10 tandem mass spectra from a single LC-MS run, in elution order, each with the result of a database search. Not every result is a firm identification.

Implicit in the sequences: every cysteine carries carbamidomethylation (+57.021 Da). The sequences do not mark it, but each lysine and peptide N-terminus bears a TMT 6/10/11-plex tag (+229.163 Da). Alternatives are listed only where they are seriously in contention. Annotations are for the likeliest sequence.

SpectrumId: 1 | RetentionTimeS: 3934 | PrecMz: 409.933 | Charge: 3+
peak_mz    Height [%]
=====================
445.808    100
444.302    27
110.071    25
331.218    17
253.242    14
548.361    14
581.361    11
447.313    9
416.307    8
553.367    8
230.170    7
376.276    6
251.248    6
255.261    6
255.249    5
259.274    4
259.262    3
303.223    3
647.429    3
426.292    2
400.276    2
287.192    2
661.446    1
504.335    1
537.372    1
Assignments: 376.276 -> y1 +K, 447.313 -> y2 +A, 548.361 -> y3 +T, 647.429 -> y4 +V, 331.218 -> b1 +T, 444.302 -> b2 +L, 581.361 -> b3 +H, 426.292 -> b2-18, 303.223 -> a1, 416.307 -> a2, 553.367 -> a3, 110.071 -> imm(H), 230.170 -> cleaved tag
Proposed sequence: TLHVTAK - 95%
Bonds covered: 6 of 6

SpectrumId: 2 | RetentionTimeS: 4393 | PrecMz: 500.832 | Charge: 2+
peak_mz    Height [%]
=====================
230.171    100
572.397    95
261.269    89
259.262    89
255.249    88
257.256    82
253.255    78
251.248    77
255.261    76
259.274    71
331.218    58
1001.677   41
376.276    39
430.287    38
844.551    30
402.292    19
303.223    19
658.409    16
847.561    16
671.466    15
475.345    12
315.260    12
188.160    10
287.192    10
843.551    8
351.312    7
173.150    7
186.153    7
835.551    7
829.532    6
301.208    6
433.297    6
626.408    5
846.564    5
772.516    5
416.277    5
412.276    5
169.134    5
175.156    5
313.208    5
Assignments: none made
Proposed sequence: no reliable match

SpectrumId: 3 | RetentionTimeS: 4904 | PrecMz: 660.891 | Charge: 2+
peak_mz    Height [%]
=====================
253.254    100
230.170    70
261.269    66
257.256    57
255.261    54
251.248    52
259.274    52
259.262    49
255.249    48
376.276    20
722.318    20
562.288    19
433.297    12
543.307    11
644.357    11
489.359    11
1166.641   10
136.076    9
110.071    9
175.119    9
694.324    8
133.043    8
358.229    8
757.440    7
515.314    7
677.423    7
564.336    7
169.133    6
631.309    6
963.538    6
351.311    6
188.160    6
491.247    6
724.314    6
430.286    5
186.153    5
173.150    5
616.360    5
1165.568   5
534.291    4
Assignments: 376.276 -> y1 +K, 433.297 -> y2 +G, 564.336 -> y3 +M, 677.423 -> y4 +L, 963.538 -> y7 +GQT, 358.229 -> b1 +Q, 543.307 -> b3 +GQ, 644.357 -> b4 +T, 757.440 -> b5 +L, 515.314 -> a3, 616.360 -> a4, 230.170 -> cleaved tag
Proposed sequence: QGQTLMGK - 90%
Bonds covered: 6 of 7

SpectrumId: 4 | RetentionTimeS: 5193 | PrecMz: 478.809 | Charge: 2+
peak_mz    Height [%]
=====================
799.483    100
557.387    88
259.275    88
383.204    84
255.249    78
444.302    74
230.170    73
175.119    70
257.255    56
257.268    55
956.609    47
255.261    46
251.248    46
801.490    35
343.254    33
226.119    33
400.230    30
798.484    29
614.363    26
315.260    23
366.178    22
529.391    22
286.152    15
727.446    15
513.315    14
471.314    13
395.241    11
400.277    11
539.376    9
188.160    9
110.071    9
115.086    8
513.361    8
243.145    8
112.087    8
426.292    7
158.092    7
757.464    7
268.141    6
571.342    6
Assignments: none made
Proposed sequence: no confident match

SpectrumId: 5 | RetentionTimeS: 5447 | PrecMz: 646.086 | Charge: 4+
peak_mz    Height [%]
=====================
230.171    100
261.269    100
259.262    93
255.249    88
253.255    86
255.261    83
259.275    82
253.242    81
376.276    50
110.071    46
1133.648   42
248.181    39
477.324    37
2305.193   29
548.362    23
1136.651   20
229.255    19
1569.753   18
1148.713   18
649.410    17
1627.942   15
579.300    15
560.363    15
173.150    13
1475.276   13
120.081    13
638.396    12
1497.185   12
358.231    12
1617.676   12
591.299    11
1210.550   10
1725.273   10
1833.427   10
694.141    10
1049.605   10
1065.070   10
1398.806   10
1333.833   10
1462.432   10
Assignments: 376.276 -> y1 +K, 477.324 -> y2 +T, 548.362 -> y3 +A, 649.410 -> y4 +T, 579.300 -> b3 +YEG, 591.299 -> b8^2+, 110.071 -> imm(H), 120.081 -> imm(F), 230.171 -> cleaved tag
Proposed sequence: YEGHTLNHNFFSQQTATK - 90%
Bonds covered: 6 of 17

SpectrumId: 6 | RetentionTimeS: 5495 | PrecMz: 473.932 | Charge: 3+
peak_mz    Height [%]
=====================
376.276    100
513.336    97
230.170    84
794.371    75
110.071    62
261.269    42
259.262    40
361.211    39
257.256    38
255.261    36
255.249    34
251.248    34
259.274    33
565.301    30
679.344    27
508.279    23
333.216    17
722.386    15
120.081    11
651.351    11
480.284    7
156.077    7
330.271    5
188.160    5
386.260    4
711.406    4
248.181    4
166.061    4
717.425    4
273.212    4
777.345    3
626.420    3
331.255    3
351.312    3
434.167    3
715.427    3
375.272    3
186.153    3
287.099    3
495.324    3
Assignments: 376.276 -> y1 +K, 513.336 -> y2 +H, 626.420 -> y3 +I, 361.211 -> b1 +M, 508.279 -> b2 +F, 565.301 -> b3 +G, 679.344 -> b4 +N, 794.371 -> b5 +D, 495.324 -> y2-18, 777.345 -> b5-17, 333.216 -> a1, 480.284 -> a2, 651.351 -> a4, 287.099 -> internal-GND, 434.167 -> internal-FGND, 110.071 -> imm(H), 120.081 -> imm(F), 230.170 -> cleaved tag
Proposed sequence: MFGNDIHK - 98%
Bonds covered: 7 of 7

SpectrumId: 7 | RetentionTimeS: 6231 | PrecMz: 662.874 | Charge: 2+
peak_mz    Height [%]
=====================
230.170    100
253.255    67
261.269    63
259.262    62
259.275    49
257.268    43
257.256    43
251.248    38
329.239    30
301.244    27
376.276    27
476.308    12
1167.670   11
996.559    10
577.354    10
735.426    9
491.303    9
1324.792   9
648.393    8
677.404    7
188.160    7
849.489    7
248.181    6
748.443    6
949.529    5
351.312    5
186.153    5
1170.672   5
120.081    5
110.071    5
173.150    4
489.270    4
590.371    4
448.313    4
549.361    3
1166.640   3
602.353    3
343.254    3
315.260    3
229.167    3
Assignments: 376.276 -> y1 +K, 491.303 -> y2 +D, 329.239 -> b1 +V, 489.270 -> b2 +C, 602.353 -> b3 +L, 301.244 -> a1, 230.170 -> cleaved tag
Proposed sequence: VCLMTDK - 65%
Looks chimeric with: VFTASVDK, charge 2, m/z 662.90; its peaks: 476.308 -> b2, 577.354 -> b3, 590.371 -> y3, 648.393 -> b4, 677.404 -> y4, 735.426 -> b5, 748.443 -> y5, 849.489 -> y6, 996.559 -> y7

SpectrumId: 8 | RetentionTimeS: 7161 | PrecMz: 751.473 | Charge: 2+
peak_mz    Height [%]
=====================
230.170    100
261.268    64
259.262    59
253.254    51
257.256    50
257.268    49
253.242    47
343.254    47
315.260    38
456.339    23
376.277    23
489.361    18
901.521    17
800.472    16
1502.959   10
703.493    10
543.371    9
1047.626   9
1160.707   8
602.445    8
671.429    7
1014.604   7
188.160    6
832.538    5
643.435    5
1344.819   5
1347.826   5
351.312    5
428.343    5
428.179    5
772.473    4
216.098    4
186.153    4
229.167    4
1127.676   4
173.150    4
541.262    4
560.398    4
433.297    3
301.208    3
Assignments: 376.277 -> y1 +K, 489.361 -> y2 +L, 560.398 -> y3 +A, 343.254 -> b1 +I, 456.339 -> b2 +I, 543.371 -> y3-17, 671.429 -> y4-18, 800.472 -> y5-17, 315.260 -> a1, 428.343 -> a2, 230.170 -> cleaved tag
Proposed sequence: IITQQEALK - 35% / IIVVGDSGVGK - 30%
The fragments do not clearly separate these candidates.
Looks chimeric with: IISQETIIK, charge 2, m/z 751.98; its peaks: 602.445 -> y3, 703.493 -> y4, 832.538 -> y5, 901.521 -> b6, 1014.604 -> b7, 1047.626 -> y7, 1160.707 -> y8

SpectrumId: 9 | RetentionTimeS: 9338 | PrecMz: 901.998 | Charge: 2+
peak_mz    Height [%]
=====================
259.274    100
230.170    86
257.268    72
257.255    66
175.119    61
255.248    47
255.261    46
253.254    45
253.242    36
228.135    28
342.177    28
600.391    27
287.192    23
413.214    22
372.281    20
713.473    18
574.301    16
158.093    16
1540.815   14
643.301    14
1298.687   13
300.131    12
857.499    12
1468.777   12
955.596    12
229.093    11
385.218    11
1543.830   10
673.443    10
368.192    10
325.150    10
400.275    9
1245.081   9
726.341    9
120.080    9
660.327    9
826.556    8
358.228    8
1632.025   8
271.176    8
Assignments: none made
Proposed sequence: unidentified

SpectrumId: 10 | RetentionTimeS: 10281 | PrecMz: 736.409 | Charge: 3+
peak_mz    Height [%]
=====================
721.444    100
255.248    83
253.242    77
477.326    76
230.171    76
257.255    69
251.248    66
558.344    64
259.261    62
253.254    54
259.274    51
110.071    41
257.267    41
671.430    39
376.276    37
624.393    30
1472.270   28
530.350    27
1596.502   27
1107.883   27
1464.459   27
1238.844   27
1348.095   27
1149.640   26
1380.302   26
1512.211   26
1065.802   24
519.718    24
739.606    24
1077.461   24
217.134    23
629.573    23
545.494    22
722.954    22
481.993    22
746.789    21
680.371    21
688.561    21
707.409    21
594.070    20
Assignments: 376.276 -> y1 +K, 477.326 -> y2 +T, 624.393 -> y3 +F, 721.444 -> y4 +P, 558.344 -> b3 +SQI, 671.430 -> b4 +L, 530.350 -> a3, 230.171 -> cleaved tag
Proposed sequence: SQILNNPFDDIPFTK - 90%
Bonds covered: 6 of 14

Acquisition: The sample was prepared from Mytilus galloprovincialis. Sample conditions: material: oocytes; multiplexed conditions: seawater control, DMSO 1.5 M, ethylene glycol 1.5 M, each cryoprotectant with flash freezing or monitored slow freezing; fraction: 6. Protease for the digest: trypsin. MS/MS acquired on LTQ Orbitrap Elite.